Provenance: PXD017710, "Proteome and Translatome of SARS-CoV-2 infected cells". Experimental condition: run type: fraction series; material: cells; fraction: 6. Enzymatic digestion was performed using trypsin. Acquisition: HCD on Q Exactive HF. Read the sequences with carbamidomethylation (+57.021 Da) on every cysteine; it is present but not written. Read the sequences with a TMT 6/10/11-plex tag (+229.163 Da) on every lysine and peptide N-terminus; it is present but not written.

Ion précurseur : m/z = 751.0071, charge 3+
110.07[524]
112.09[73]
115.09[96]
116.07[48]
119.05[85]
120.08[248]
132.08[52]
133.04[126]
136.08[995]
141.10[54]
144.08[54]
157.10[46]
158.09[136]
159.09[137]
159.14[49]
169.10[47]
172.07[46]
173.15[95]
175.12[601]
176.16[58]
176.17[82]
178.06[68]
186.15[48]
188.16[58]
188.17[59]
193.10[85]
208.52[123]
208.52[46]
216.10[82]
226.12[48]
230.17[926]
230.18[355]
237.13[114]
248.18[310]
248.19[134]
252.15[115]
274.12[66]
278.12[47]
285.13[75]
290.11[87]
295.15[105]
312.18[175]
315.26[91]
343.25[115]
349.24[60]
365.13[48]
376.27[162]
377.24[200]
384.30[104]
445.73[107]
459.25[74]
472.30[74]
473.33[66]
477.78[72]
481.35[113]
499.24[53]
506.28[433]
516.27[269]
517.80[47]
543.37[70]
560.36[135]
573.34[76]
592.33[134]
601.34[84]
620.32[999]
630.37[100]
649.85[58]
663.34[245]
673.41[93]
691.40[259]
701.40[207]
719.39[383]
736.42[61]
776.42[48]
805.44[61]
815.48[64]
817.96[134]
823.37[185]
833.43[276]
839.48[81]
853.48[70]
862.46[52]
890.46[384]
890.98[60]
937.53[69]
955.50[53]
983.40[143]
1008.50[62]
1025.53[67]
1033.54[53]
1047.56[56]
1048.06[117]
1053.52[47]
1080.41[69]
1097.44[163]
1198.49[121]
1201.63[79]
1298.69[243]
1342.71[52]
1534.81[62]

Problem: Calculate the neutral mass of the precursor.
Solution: The value is 2249.999 Da, the product of (m/z − 1.00728) and 3.

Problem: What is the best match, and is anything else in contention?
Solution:
1. FENVNGYTNCCFGFHR, probability 99%

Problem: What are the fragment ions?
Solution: immonium H (110.07); immonium R-NH3 (112.09); immonium F (120.08); immonium C(cam) (133.04); immonium Y (136.08); int(NG-CO) (144.08); y1-NH3 (158.09); int(NG) (172.07); y1 (175.12); int(TN) (216.10); tag ion (230.17); int(FH) (285.13); y2-NH3 (295.15); y2 (312.18); a1 (349.24); int(CFG) (365.13); b1 (377.24); y3 (459.25); y4-NH3 (499.24); b2 (506.28); y4 (516.27); a3 (592.33); b3 (620.32); y5 (663.34); a4 (691.40); b4 (719.39); a5 (805.44); y6 (823.37); b5 (833.43); a6 (862.46); b6 (890.46); y7 (983.40); a7 (1025.53); b7 (1053.52); y8-NH3 (1080.41); y8 (1097.44); y9 (1198.49)
Likely co-fragmented peptide: LETGAPRPPATVTNAVSWR (3+, m/z 751.42): b2 (472.30); b3 (573.34); b4 (630.37); b5 (701.40); y9 (1033.54); y11 (1201.63); y12 (1298.69)